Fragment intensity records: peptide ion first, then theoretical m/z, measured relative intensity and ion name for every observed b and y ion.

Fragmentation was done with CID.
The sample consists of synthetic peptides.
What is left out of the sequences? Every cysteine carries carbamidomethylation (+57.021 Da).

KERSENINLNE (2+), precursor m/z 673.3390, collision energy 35
258.145;23 b2
262.103;146 y2
372.685;15 b6++
375.187;44 y3
414.246;50 b3
429.227;41 b7++
486.249;212 b8++
489.230;82 y4
501.278;17 b4
542.791;457 b9++
599.812;1000 b10++
602.314;37 y5
609.291;71 y10++
630.321;127 b5
716.357;27 y6
744.363;129 b6
845.400;13 y7
857.448;513 b7
932.432;48 y8
971.490;326 b8
1084.575;380 b9
1088.533;83 y9
1198.617;46 b10
1217.576;109 y10

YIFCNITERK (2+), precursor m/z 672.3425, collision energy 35
277.155;132 b2
303.214;142 y2
380.719;13 y6++
424.223;34 b3
432.257;55 y3
460.735;62 y7++
533.304;291 y4
534.269;1000 y8++
584.254;20 b4
590.811;229 y9++
599.290;37 b9++
646.388;101 y5
698.297;29 b5
760.431;305 y6
811.381;51 b6
912.428;18 b7
920.462;309 y7
1041.471;36 b8
1067.530;631 y8
1180.614;8 y9
1197.572;81 b9

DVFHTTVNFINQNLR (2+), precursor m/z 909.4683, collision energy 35
288.203;21 y2
362.171;6 b3
402.246;58 y3
499.230;205 b4
530.305;82 y4
531.256;17 b9++
559.309;10 y9++
600.278;287 b5
644.347;425 y5
660.357;11 y11++
701.325;121 b6
708.849;13 b12++
728.886;444 y12++
757.432;254 y6
800.394;186 b7
802.421;356 y13++
822.412;18 b14++
851.955;161 y14++
904.500;40 y7
914.437;28 b8
1018.543;1000 y8
1061.505;180 b9
1117.611;463 y9
1174.589;230 b10
1218.659;868 y10
1288.632;65 b11
1319.707;820 y11
1416.691;66 b12
1456.766;75 y12
1530.734;26 b13
1603.834;11 y13
1643.818;61 b14

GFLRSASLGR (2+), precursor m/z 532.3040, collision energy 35
175.119;126 y1
205.097;116 b2
232.140;64 y2
252.150;3 y5++
281.161;2 b5++
316.679;5 b6++
318.181;56 b3
345.224;71 y3
360.195;14 b7++
373.717;67 y7++
430.259;143 y8++
432.257;207 y4
474.282;247 b4
503.294;334 y5
561.314;49 b5
590.326;1000 y6
632.352;126 b6
719.383;192 b7
746.427;15 y7
832.468;382 b8
859.511;16 y8
889.489;516 b9
1006.579;1 y9

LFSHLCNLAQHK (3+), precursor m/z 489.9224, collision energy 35
147.113;9 y1
242.137;7 y4++
243.129;5 b4++
261.160;63 b2
284.172;14 y2
298.679;12 y5++
299.671;3 b5++
348.192;15 b3
355.701;14 y6++
379.686;12 b6++
412.230;35 y3
435.716;28 y7++
436.708;50 b7++
483.267;195 y4
485.251;7 b4
493.250;1 b8++
528.768;14 b9++
560.788;68 y9++
592.798;1 b10++
596.352;25 y5
598.335;8 b5
604.304;1000 y10++
661.327;40 b11++
677.838;297 y11++
710.394;17 y6
758.365;15 b6
870.425;6 y7
872.408;35 b7
983.509;11 y8
985.492;6 b8
1056.530;3 b9
1184.588;5 b10